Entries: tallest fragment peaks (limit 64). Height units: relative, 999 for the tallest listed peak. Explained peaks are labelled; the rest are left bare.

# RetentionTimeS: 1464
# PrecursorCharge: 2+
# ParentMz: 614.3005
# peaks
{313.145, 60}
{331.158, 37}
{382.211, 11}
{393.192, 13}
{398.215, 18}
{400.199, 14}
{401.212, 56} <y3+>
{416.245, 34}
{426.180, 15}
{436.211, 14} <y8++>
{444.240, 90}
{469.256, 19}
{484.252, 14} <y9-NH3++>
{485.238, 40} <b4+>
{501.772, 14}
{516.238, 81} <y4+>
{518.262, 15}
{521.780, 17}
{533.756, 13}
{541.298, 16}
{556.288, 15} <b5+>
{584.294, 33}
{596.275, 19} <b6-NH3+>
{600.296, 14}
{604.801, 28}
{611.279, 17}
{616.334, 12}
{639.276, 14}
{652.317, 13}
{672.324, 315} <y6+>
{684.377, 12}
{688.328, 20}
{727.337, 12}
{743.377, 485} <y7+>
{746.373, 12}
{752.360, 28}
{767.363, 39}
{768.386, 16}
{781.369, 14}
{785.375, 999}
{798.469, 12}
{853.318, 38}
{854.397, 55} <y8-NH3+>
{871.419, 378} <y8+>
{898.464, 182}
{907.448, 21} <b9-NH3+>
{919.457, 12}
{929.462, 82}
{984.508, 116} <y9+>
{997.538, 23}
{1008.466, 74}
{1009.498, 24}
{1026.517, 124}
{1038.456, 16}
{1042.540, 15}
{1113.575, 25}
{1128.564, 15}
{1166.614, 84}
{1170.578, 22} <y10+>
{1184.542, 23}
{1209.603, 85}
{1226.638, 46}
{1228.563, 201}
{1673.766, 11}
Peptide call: GWIQAGVDPER - 99%
Modified residues: none
Chemical formula: C54H82N16O17
Calculated mass: 1226.6044 Da
Share of listed intensity explained: 37%
Bond coverage: 7 of 10
Measured neutral mass: 1226.586 Da
Stretches of unproven order: G6-V7, P9-R11
Looks chimeric with: TTQIPSFGSYK, charge 2, m/z 614.81; its peaks: 331.158 -> b3+, 444.240 -> b4+, 541.298 -> b5+, 688.328 -> y6+, 785.375 -> y7+, 898.464 -> y8+, 1026.517 -> y9+

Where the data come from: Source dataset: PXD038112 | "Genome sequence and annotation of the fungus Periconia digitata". Derived from Periconia digitata. The sample: strain: Y3 (CNCM I-4278); material: mycelium. Enzyme: trypsin. Source instrument: timsTOF Pro.